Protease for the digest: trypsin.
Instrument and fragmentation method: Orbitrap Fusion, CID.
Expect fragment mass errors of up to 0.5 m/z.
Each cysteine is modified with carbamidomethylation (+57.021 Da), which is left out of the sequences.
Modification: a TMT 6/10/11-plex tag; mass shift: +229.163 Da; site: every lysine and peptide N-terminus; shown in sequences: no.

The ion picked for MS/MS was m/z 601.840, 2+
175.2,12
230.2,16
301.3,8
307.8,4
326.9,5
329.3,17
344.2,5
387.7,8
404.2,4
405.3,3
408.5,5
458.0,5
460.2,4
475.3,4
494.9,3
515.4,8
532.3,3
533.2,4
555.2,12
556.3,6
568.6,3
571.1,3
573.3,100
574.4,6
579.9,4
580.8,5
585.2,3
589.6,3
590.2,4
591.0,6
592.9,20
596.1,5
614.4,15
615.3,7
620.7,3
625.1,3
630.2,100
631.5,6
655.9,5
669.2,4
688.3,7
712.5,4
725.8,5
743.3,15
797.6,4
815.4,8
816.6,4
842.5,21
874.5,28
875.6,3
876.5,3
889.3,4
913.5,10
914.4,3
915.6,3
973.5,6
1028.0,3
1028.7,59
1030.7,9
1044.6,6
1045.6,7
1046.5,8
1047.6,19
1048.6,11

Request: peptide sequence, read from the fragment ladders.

Taking the precursor at m/z 601.840 with its charge of 2+, we get a neutral mass of 1201.665 Da.

y series, reading in from the C-terminus, initial value water plus a proton (19.018):
y1 175.2: +156.2 = R
y? 460.2: +285.0 = a gap that fits E + R, or V + W (order open)
y? 573.3: +113.1 = L/I
y? 688.3: +115.0 = D
y? 874.5: +186.2 = W
Delta mass, final y ion to intact peptide (MH+): 328.2 = V with the terminal +229.16

Reading the b ions from the N-terminus, with a proton (1.007) as the start:
b1 329.3: +328.3 = V with the terminal +229.16
b2 515.4: +186.1 = W
b3 630.2: +114.8 = D
b4 743.3: +113.1 = L/I
b5 842.5: +99.2 = V
b6 913.5: +71.0 = A
b7 1028.7: +115.2 = D
The whole peptide (MH+ - H2O) lies 156.0 above the last b ion, matching R

VWDLVADR matches; calculated mass 1201.666 Da. Telling L from I takes more than these masses.

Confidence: secure
Fragment matches: {"y1": 175.2, "y4": 460.2, "y5": 573.3, "y6": 688.3, "y7": 874.5, "b1": 329.3, "b2": 515.4, "b3": 630.2, "b4": 743.3, "b5": 842.5, "b6": 913.5, "b7": 1028.7, "y3-NH3": 344.2, "y5-H2O": 555.2, "a1": 301.3, "p-H2O^2+": 592.9, "y5 isotope": 574.4, "y7 isotope": 875.6, "b6 isotope": 914.4}